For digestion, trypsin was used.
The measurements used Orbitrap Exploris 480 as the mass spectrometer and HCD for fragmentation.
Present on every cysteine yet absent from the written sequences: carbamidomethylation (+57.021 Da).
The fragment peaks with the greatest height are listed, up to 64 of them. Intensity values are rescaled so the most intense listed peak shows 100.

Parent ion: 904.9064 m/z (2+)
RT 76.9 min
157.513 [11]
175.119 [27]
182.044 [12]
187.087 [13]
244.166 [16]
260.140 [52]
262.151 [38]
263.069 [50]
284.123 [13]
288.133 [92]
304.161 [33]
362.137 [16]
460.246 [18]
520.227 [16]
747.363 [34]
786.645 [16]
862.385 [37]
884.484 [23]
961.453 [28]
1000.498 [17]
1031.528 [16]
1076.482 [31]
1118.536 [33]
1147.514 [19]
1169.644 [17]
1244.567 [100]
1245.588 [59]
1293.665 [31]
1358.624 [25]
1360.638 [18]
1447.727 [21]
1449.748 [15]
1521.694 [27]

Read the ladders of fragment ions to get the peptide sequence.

The 2+ precursor ion, m/z 904.9064, has neutral mass 1807.798 Da.

The y-ion series, read from the C-terminus, with a start of 19.018 (water plus a proton):
y1 175.119: +156.101 = R
y2 304.161: +129.042 = E
y4 520.227: +216.066 = a gap consistent with D + T, or E + S
y6 747.363: +227.136 = a gap consistent with A + R, or L/I + N, or Q + V
y7 862.385: +115.022 = D
y8 961.453: +99.068 = V
y9 1076.482: +115.029 = D
y10 1147.514: +71.032 = A
y11 1244.567: +97.053 = P
y12 1358.624: +114.057 = N
y13 1521.694: +163.070 = Y
Difference between MH+ and the last y ion: 287.11 = a gap consistent with T + W

From these steps alone: (287.11 Da)YNPADVD(227.136 Da)(216.066 Da)ER.

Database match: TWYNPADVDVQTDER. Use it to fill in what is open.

TW weighs 287.127, for the gap of 287.11.
VQ weighs 227.127, for the gap of 227.136.
TD weighs 216.075, for the gap of 216.066.
Its calculated mass is 1807.801 Da, and the precursor gives 1807.798.

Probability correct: 99%
Assignments:
m/z 175.119: y1
m/z 304.161: y2
m/z 520.227: y4
m/z 747.363: y6
m/z 862.385: y7
m/z 961.453: y8
m/z 1076.482: y9
m/z 1147.514: y10
m/z 1244.567: y11
m/z 1358.624: y12
m/z 1521.694: y13
m/z 288.133: b2
m/z 260.140: a2
m/z 284.123: int PAD